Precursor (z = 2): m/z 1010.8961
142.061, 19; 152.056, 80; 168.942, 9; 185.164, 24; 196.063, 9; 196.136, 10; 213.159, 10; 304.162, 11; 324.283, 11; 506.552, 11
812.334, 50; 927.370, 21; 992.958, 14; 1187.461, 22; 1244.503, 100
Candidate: IVC(cam)DC(cam)EGPYDGQYC(cam)ER [90%]
Chemical formula: C82H121N23O31S3
Calculated mass: 2019.7761 Da
Precursor mass error: +0.8 ppm
Intensity explained: 59%
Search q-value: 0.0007
Order not fixed by the main ion series: I1-V2, C3-E6, P8-Y9, G11-C14, E15-R16
Ion assignments: y10 at 1244.503; y6 at 812.334; a2 at 185.164; y9 at 1187.461; y7 at 927.370; y2 at 304.162; b2 at 213.159

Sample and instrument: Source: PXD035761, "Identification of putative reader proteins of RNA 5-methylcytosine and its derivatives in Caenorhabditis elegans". The specimen is from Caenorhabditis elegans. RNA pulldown study to find proteins that read 5-methylcytosine (m5C) and its oxidised derivatives (hm5C, hm5Cm, f5C) in C. elegans. Biotinylated RNA baits carrying modified cytosines in single-strand, double-strand and loop contexts were incubated with whole-worm lysates from gravid adults, with beads-only and unmodified-C baits as controls, in biological triplicate. The sample: material: whole worm lysate, RNA bait pulldown; time: gravid adult; medium: NGM plates with E. coli HB101. Proteolysis was carried out with trypsin. Measurements were performed with Q Exactive as the instrument. Note that fragments of known charge are reported as if singly charged.